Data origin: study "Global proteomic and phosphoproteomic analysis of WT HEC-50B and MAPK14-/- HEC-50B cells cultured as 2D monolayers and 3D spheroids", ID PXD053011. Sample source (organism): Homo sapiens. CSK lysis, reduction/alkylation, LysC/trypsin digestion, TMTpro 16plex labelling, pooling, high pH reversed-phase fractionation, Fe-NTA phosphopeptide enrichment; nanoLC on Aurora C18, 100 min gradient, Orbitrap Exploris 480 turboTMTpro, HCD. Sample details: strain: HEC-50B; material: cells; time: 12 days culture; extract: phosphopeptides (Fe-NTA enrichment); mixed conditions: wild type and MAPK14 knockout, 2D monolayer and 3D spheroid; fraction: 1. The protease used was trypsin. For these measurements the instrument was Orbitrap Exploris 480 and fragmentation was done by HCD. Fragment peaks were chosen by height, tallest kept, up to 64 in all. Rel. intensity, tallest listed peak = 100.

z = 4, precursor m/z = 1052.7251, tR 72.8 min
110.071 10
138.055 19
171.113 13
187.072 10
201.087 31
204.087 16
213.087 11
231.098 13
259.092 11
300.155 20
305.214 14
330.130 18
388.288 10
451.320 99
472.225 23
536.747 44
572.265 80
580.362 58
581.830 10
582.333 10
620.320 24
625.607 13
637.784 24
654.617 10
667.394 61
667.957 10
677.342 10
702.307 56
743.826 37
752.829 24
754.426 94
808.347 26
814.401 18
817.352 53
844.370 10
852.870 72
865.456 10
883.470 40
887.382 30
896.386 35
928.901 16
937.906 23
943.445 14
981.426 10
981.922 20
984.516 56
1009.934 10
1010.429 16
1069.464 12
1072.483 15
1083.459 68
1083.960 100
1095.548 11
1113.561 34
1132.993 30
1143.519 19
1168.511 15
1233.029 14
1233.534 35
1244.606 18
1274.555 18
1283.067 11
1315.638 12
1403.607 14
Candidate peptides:
* [+304.2071]-AEDGHEEAMETEASTSGEVAEVAEEAMETESSEK[+304.2071]: 99%
Mods: a TMTpro tag on the N-terminus and a TMTpro tag on K34 | Monoisotopic mass: 4206.8713 Da | Mass error: -0.0 ppm | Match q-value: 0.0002 | Organism: Homo sapiens | Observed mass: 4206.871 Da
Interpreted peaks:
  1083.960 b18²⁺+i
  451.320 y1
  754.426 y4
  572.265 b8²⁺
  852.870 b13²⁺
  1083.459 b18²⁺
  667.394 y3
  580.362 y2
  984.516 y6
  702.307 b10²⁺
  817.352 b12²⁺
  536.747 b7²⁺
  883.470 y5
  743.826 b11-H2O²⁺
  1233.534 b21²⁺+i
  896.386 b14²⁺
  1113.561 y7
  201.087 EA internal
  1132.993 b19²⁺
  887.382 b14-H2O²⁺
  808.347 b12-H2O²⁺
  620.320 b3
  637.784 b9²⁺
  752.829 b11²⁺
  937.906 b15-H2O²⁺
  472.225 b6²⁺
  981.922 b16-H2O²⁺+i
  300.155 EVA internal
  1143.519 b8
  1244.606 y8
  330.130 EEA internal
  1274.555 b9
  814.401 b5
  1010.429 b17-H2O²⁺+i
  1168.511 b20²⁺
  1072.483 b7
  1233.029 b21²⁺
  1403.607 b10
  305.214 cleaved tag
  943.445 b6
  231.098 ET internal
  171.113 VA internal
  1315.638 y9
  1095.548 y7-H2O
  259.092 EE internal
  213.087 ET-H2O internal
  1009.934 b17-H2O²⁺
  187.072 GE internal
  110.071 imm(H)
  865.456 y5-H2O
  677.342 b4
  981.426 b16-H2O²⁺